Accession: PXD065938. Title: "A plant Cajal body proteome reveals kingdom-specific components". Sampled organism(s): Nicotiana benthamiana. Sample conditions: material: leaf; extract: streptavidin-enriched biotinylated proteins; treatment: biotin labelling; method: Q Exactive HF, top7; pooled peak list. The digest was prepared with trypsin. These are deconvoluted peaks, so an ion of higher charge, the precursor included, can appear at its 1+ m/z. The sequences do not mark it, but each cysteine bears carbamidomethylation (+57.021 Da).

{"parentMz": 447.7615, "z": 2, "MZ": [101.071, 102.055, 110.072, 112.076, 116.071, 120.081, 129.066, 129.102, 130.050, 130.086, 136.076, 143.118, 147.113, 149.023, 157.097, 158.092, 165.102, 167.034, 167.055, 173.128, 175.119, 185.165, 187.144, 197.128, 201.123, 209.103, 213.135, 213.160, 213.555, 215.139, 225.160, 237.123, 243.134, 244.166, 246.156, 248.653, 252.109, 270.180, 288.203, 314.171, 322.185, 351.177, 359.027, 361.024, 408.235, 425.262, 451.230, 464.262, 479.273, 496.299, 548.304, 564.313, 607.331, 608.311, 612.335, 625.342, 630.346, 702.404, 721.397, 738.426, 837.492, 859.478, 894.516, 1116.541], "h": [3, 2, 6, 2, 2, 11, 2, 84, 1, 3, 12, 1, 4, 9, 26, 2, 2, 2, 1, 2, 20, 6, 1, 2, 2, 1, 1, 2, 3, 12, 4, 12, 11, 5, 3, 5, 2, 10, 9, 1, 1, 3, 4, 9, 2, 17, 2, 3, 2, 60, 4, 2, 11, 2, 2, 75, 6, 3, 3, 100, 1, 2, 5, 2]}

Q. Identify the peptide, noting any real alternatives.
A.
  GVLEAHLR (confident, 99%)

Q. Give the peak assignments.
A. imm E = 102.055 | imm H = 110.072 | a2 = 129.102 | b2 = 157.097 | y1-NH3 = 158.092 | y1 = 175.119 | internal VL-CO = 185.165 | internal AH = 209.103 | internal VL = 213.160 | internal LE-CO = 215.139 | internal LE = 243.134 | y4++ = 248.653 | b3 = 270.180 | y2 = 288.203 | internal LEA = 314.171 | internal AHL = 322.185 | y3-NH3 = 408.235 | y3 = 425.262 | internal LEAH = 451.230 | y4-NH3 = 479.273 | y4 = 496.299 | y5-NH3 = 608.311 | y5 = 625.342 | y6-NH3 = 721.397 | y6 = 738.426 | y7 = 837.492 | p = 894.516

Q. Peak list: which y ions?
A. y1, y2, y3, y4, y5, y6 and y7.